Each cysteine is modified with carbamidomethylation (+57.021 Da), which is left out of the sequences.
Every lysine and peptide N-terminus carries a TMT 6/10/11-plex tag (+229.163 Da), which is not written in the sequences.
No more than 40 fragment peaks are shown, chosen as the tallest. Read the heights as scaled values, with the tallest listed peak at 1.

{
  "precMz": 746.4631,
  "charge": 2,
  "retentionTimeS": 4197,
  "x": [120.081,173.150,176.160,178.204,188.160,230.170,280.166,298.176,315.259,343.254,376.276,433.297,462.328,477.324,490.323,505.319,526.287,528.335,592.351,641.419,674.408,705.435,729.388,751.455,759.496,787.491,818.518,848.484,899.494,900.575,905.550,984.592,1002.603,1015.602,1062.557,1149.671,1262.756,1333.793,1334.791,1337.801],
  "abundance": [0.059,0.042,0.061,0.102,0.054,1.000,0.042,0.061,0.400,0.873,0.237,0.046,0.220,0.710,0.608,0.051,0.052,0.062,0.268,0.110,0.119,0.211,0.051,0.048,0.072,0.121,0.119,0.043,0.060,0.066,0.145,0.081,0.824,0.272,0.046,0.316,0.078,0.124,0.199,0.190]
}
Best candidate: LFPSLLDTK [0.99]
PTMs: only the fixed ones
Formula: C65[13C]8H120N12[15N]2O18
Theoretical neutral mass: 1490.9114 Da
Mass error: +0.2 ppm
Matched intensity: 83%
Backbone bonds with an ion: 8 of 8
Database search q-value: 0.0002
Source protein: Glycine N-acyltransferase (Glyat, Q91XE0)
Residues: 143-151
Protein's organism: Mus musculus
Precursor neutral mass: 1490.912 Da
Order not shown by the fragments: none
Annotation: y1 376.276 | y2 477.324 | y3 592.351 | y4 705.435 | y5 818.518 | y6 905.550 | y7 1002.603 | y8 1149.671 | b1 343.254 | b2 490.323 | b4 674.408 | b5 787.491 | b6 900.575 | b7 1015.602 | y7-H2O 984.592 | a1 315.259 | a2 462.328 | a5 759.496 | internal PSL-H2O 280.166 | internal PSL 298.176 | internal PSLLD 526.287 | imm(F) 120.081 | intact tag 230.170

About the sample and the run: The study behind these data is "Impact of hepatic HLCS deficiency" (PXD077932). Sample species: Mus musculus. Recorded for this sample: run type: fraction series; material: liver; genotype: Hlcs floxed; time: 24 h fasted; tmt mix: eGFP-injected control and iCre-injected Hlcs liver knockout; fraction: 12. Protein digestion was performed with trypsin. Spectra were recorded on Orbitrap Fusion Lumos using HCD fragmentation.